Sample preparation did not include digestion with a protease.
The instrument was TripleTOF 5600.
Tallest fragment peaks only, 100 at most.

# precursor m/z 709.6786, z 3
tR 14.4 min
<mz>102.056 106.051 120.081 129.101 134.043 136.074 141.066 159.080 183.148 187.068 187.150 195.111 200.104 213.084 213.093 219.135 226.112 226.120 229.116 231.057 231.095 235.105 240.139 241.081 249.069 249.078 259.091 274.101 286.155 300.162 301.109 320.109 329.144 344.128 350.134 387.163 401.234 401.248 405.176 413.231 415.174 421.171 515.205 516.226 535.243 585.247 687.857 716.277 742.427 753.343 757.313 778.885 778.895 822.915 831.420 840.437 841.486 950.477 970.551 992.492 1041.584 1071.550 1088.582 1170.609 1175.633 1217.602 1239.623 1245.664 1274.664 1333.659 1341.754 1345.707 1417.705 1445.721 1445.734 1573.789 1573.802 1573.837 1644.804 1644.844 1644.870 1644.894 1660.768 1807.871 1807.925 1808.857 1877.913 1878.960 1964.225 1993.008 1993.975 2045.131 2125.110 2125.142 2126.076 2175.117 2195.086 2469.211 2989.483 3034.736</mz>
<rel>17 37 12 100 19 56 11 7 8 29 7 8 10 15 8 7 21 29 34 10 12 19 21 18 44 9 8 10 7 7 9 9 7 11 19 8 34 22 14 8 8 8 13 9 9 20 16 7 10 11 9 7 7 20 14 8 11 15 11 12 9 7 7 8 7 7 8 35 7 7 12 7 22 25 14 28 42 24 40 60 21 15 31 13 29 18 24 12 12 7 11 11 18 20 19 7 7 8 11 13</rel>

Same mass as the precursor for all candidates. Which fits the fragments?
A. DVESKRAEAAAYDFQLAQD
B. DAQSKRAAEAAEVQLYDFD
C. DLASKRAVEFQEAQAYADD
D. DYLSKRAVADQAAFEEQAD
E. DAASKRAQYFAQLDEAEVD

C fits best. The b and y ion matches total 2 for A, 3 for B, 17 for C, 2 for D and 3 for E.

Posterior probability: 0.99
Identified fragments:
imm(E): 102.056
imm(F): 120.081
y1: 134.043
imm(Y): 136.074
b2: 229.116
y2-18: 231.057
y2: 249.069
b3: 300.162
y3: 320.109
int. QEA: 329.144
int. YAD: 350.134
int. EFQ-18: 387.163
int. EFQ: 405.176
int. AYAD: 421.171
b12^2: 687.857
b7: 742.427
b14-17^2: 778.885
b15^2: 822.915
b8: 841.486
b9: 970.551
b11: 1245.664
b13: 1445.734
b14: 1573.802
b15: 1644.844
b16: 1807.871
b16 isotope: 1808.857
b17: 1878.960
b18: 1993.975